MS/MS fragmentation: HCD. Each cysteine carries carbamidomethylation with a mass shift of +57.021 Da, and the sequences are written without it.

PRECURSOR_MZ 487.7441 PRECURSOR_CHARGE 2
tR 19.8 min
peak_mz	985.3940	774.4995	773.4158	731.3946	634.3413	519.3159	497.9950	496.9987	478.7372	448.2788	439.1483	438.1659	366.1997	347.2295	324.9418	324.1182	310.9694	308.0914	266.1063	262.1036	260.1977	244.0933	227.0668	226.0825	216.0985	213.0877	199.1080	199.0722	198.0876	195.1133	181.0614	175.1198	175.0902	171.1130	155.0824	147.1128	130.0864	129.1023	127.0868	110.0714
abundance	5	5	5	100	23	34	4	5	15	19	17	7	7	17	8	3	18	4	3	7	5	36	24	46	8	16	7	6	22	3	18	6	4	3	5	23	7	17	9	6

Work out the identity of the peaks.
m/z 147.1128: y1 +K
m/z 260.1977: y2 +L
m/z 347.2295: y3 +S
m/z 448.2788: y4 +T
m/z 519.3159: y5 +A
m/z 634.3413: y6 +D
m/z 731.3946: y7 +P
m/z 366.1997: y7²⁺
m/z 244.0933: b2 +QD
m/z 129.1023: y1-H2O
m/z 130.0864: y1-NH3
m/z 226.0825: b2-H2O
m/z 227.0668: b2-NH3
m/z 324.1182: b3-NH3
m/z 438.1659: b4-H2O
m/z 439.1483: b4-NH3
m/z 216.0985: a2
m/z 478.7372: precursor-H2O²⁺
m/z 213.0877: int DP

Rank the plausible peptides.
- QDPDATSLK | 99%

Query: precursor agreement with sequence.
The theoretical m/z is 487.7431, which gives an error of +2.1 ppm.

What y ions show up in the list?
y1, y2, y3, y4, y5, y6 and y7.